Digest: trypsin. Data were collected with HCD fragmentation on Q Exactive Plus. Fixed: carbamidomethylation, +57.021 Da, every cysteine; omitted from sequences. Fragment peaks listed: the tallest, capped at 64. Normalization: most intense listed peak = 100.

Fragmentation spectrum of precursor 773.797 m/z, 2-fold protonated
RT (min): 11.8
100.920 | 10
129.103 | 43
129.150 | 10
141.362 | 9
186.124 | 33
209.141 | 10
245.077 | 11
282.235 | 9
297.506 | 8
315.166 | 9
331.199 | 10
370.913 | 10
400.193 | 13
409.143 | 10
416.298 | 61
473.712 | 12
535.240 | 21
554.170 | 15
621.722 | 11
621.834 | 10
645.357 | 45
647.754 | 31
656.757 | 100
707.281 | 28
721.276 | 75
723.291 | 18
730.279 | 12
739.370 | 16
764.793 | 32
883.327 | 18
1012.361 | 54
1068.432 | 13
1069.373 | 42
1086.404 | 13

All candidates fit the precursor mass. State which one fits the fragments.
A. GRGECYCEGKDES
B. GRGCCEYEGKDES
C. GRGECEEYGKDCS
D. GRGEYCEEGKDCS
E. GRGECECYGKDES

Option A. Matched b and y ions stand at 8 for A, 6 for B, 2 for C, 3 for D and 6 for E.

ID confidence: 99%
Annotation:
| m/z | ion |
|---|---|
| 186.124 | int. GK |
| 245.077 | int. DE |
| 315.166 | int. EGK |
| 400.193 | b4 |
| 535.240 | y5 |
| 647.754 | b11-18(2+) |
| 656.757 | b11(2+) |
| 721.276 | b12(2+) |
| 723.291 | b6 |
| 764.793 | prec-18(2+) |
| 883.327 | b7 |
| 1012.361 | b8 |
| 1069.373 | b9 |